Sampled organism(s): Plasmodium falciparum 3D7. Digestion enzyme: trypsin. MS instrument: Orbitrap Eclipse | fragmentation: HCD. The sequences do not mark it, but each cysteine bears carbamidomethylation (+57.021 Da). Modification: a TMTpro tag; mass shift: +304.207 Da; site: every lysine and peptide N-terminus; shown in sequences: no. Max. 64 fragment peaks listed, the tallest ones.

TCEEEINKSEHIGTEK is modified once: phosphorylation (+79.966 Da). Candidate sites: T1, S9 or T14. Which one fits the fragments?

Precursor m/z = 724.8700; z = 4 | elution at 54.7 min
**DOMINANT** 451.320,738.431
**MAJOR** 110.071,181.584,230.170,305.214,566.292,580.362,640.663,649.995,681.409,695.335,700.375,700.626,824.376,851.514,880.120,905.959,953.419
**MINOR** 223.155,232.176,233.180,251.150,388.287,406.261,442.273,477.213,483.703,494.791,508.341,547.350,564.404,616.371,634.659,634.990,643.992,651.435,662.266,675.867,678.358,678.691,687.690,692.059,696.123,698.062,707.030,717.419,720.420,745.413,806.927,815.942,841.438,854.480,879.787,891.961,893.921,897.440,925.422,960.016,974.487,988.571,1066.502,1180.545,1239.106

The position is S9, as in TCEEEINKS[+79.9663]EHIGTEK. S9 accounts for y3 at 681.409, y4 at 738.431 and y5 at 851.514, which T14 cannot do. The signal assigned to b3 at 695.335, b4 at 824.376 and b5 at 953.419 is compatible with S9 and not with T1.

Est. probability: 0.99
Interpreted peaks:
110.07  imm(H)
223.16  internal HI-28
251.15  internal HI
305.21  intact tag
406.26  b1
451.32  y1
494.79  y6^2
547.35  internal NK
566.29  b2
580.36  y2
681.41  y3
695.34  b3
700.38  prec-98^4
700.63  prec-98^4 isotope
720.42  y4-18
738.43  y4
806.93  b8^2
824.38  b4
841.44  b9-98^2
851.51  y5
905.96  b10-98^2
925.42  a5
953.42  b5
974.49  b11-98^2
988.57  y6
1066.50  b6
1180.55  b7